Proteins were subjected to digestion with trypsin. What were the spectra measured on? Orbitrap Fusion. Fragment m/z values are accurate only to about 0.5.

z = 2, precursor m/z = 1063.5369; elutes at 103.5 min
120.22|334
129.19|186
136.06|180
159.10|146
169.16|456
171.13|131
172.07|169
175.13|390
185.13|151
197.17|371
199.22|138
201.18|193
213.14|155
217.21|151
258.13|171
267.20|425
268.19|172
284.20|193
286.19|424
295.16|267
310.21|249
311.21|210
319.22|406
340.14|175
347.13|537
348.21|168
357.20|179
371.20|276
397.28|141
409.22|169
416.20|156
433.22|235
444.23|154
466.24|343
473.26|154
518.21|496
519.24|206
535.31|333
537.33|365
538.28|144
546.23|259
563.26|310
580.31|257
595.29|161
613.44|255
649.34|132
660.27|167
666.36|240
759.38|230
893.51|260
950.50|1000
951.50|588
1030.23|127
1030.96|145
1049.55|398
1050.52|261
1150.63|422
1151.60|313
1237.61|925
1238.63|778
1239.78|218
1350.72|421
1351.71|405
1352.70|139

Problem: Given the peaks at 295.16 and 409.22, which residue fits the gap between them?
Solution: The gap equals 114.06 and corresponds to asparagine (N), which has a residue mass of 114.04.

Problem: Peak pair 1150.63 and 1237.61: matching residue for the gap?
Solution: Between the peaks lies a gap of 86.98, matching serine (S), for which the residue mass is 87.03.

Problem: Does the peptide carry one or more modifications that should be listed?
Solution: No, nothing to report.

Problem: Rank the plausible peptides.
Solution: FFNGNPVLSTVGGGIEAFSGR
Confidence: firm

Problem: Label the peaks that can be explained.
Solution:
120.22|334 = ?
129.19|186 = ?
136.06|180 = ?
159.10|146 = ?
169.16|456 = ?
171.13|131 = ?
172.07|169 = ?
175.13|390 = y1
185.13|151 = ?
197.17|371 = ?
199.22|138 = ?
201.18|193 = ?
213.14|155 = ?
217.21|151 = ?
258.13|171 = ?
267.20|425 = a2
268.19|172 = ?
284.20|193 = ?
286.19|424 = ?
295.16|267 = b2
310.21|249 = ?
311.21|210 = ?
319.22|406 = y3
340.14|175 = ?
347.13|537 = ?
348.21|168 = ?
357.20|179 = ?
371.20|276 = ?
397.28|141 = ?
409.22|169 = b3
416.20|156 = ?
433.22|235 = ?
444.23|154 = ?
466.24|343 = y4 or b4
473.26|154 = ?
518.21|496 = ?
519.24|206 = ?
535.31|333 = ?
537.33|365 = y5
538.28|144 = y5 isotope
546.23|259 = ?
563.26|310 = b5-NH3
580.31|257 = b5
595.29|161 = ?
613.44|255 = ?
649.34|132 = a6 or y6-NH3
660.27|167 = b6-NH3
666.36|240 = y6
759.38|230 = b7-NH3
893.51|260 = y9
950.50|1000 = y10
951.50|588 = y10 isotope
1030.23|127 = ?
1030.96|145 = ?
1049.55|398 = y11
1050.52|261 = y11 isotope
1150.63|422 = y12
1151.60|313 = y12 isotope
1237.61|925 = y13
1238.63|778 = y13 isotope
1239.78|218 = ?
1350.72|421 = y14
1351.71|405 = y14 isotope
1352.70|139 = ?